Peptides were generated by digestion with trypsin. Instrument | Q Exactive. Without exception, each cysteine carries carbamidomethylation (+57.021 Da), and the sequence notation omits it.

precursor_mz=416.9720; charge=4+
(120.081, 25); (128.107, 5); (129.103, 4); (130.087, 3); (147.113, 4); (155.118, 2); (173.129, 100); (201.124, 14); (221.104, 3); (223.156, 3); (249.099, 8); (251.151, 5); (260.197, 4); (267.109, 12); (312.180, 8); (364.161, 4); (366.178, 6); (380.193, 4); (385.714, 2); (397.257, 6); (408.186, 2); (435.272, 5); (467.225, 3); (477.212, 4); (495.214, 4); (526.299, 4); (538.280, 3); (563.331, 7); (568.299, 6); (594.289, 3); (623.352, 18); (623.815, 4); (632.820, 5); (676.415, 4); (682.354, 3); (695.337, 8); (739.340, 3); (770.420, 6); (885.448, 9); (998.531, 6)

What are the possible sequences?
{"SLTVEHIDFPEHLK": "almost certain, 99%"}

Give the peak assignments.
120.081 immonium F, 129.103 y1-H2O, 130.087 y1-NH3, 147.113 y1, 173.129 a2, 201.124 b2, 223.156 int HI-CO, 249.099 int EH-H2O, 251.151 int HI, 260.197 y2, 267.109 int EH, 312.180 y5++, 364.161 int PEH, 366.178 int VEH, 380.193 int EHI, 385.714 y6++, 397.257 y3, 467.225 int TVEH, 495.214 int EHID, 526.299 y4, 568.299 y9++, 623.352 y5, 623.815 y10-H2O++, 632.820 y10++, 682.354 y11++, 770.420 y6, 885.448 y7, 998.531 y8

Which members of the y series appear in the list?
y1, y2, y3, y4, y5, y6, y7, y8, y9, y10 and y11.

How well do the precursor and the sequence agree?
The theoretical value, m/z 416.9715, yields a relative error of +1.2 ppm.

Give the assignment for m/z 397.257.
At m/z 397.257 the ion is y3, which denotes the last 3 residues (HLK), charge 1+.